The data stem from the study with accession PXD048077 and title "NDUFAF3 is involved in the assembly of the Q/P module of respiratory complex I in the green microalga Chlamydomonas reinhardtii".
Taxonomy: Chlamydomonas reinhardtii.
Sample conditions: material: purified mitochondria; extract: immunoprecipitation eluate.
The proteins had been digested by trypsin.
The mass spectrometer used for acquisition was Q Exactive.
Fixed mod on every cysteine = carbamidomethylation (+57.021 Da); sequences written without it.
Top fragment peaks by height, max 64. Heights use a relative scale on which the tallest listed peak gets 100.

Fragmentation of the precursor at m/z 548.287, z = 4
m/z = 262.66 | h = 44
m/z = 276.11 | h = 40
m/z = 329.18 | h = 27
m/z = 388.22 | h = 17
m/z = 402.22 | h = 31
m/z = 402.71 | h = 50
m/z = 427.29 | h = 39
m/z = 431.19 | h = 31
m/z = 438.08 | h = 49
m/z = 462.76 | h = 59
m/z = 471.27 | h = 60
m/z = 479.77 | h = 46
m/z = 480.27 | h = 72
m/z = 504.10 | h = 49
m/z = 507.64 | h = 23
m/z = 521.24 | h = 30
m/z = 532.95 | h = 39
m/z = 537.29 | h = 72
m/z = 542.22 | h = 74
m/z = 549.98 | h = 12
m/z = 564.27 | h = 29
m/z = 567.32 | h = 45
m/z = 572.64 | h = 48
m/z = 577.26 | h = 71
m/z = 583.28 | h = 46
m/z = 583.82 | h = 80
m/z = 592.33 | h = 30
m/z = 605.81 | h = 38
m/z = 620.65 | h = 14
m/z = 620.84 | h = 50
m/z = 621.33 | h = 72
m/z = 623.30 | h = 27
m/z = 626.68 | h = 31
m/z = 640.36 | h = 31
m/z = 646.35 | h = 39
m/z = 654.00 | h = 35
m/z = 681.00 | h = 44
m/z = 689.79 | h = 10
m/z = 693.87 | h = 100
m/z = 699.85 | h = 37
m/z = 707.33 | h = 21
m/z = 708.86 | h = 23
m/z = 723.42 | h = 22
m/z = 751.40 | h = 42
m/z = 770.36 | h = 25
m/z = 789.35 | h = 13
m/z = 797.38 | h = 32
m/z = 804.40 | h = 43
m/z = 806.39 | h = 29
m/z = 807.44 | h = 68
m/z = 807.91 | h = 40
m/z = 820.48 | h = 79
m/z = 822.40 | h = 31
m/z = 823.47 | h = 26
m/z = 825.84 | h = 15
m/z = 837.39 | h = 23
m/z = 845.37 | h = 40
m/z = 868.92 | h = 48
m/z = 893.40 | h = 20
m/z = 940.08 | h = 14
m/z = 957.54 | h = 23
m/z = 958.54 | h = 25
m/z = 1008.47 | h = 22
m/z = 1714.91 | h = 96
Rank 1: VN[Deamidated]NFTLNFGPQHPAAHGVLR - low, 60%; or VNN[Deamidated]FTLNFGPQHPAAHGVLR - very low, 20%; or something else - very low, 20%
From protein: NADH dehydrogenase subunit 7 (CHLRE_09g405850v5, Q6V9A8)
Protein positions: 81-100
Organism: Chlamydomonas reinhardtii
Fragment matches (top candidate):
m/z = 262.66 | h = 44 | ion = none
m/z = 276.11 | h = 40 | ion = none
m/z = 329.18 | h = 27 | ion = none
m/z = 388.22 | h = 17 | ion = none
m/z = 402.22 | h = 31 | ion = none
m/z = 402.71 | h = 50 | ion = none
m/z = 427.29 | h = 39 | ion = none
m/z = 431.19 | h = 31 | ion = none
m/z = 438.08 | h = 49 | ion = none
m/z = 462.76 | h = 59 | ion = none
m/z = 471.27 | h = 60 | ion = none
m/z = 479.77 | h = 46 | ion = none
m/z = 480.27 | h = 72 | ion = none
m/z = 504.10 | h = 49 | ion = none
m/z = 507.64 | h = 23 | ion = none
m/z = 521.24 | h = 30 | ion = none
m/z = 532.95 | h = 39 | ion = none
m/z = 537.29 | h = 72 | ion = none
m/z = 542.22 | h = 74 | ion = none
m/z = 549.98 | h = 12 | ion = none
m/z = 564.27 | h = 29 | ion = none
m/z = 567.32 | h = 45 | ion = none
m/z = 572.64 | h = 48 | ion = none
m/z = 577.26 | h = 71 | ion = b5
m/z = 583.28 | h = 46 | ion = none
m/z = 583.82 | h = 80 | ion = none
m/z = 592.33 | h = 30 | ion = none
m/z = 605.81 | h = 38 | ion = none
m/z = 620.65 | h = 14 | ion = none
m/z = 620.84 | h = 50 | ion = none
m/z = 621.33 | h = 72 | ion = y17^3
m/z = 623.30 | h = 27 | ion = none
m/z = 626.68 | h = 31 | ion = none
m/z = 640.36 | h = 31 | ion = none
m/z = 646.35 | h = 39 | ion = none
m/z = 654.00 | h = 35 | ion = none
m/z = 681.00 | h = 44 | ion = none
m/z = 689.79 | h = 10 | ion = none
m/z = 693.87 | h = 100 | ion = y13^2
m/z = 699.85 | h = 37 | ion = none
m/z = 707.33 | h = 21 | ion = none
m/z = 708.86 | h = 23 | ion = none
m/z = 723.42 | h = 22 | ion = y7
m/z = 751.40 | h = 42 | ion = none
m/z = 770.36 | h = 25 | ion = none
m/z = 789.35 | h = 13 | ion = none
m/z = 797.38 | h = 32 | ion = none
m/z = 804.40 | h = 43 | ion = b7
m/z = 806.39 | h = 29 | ion = none
m/z = 807.44 | h = 68 | ion = y15^2
m/z = 807.91 | h = 40 | ion = none
m/z = 820.48 | h = 79 | ion = y8
m/z = 822.40 | h = 31 | ion = none
m/z = 823.47 | h = 26 | ion = none
m/z = 825.84 | h = 15 | ion = none
m/z = 837.39 | h = 23 | ion = none
m/z = 845.37 | h = 40 | ion = none
m/z = 868.92 | h = 48 | ion = none
m/z = 893.40 | h = 20 | ion = none
m/z = 940.08 | h = 14 | ion = none
m/z = 957.54 | h = 23 | ion = y9
m/z = 958.54 | h = 25 | ion = y9 M+1
m/z = 1008.47 | h = 22 | ion = b9
m/z = 1714.91 | h = 96 | ion = y16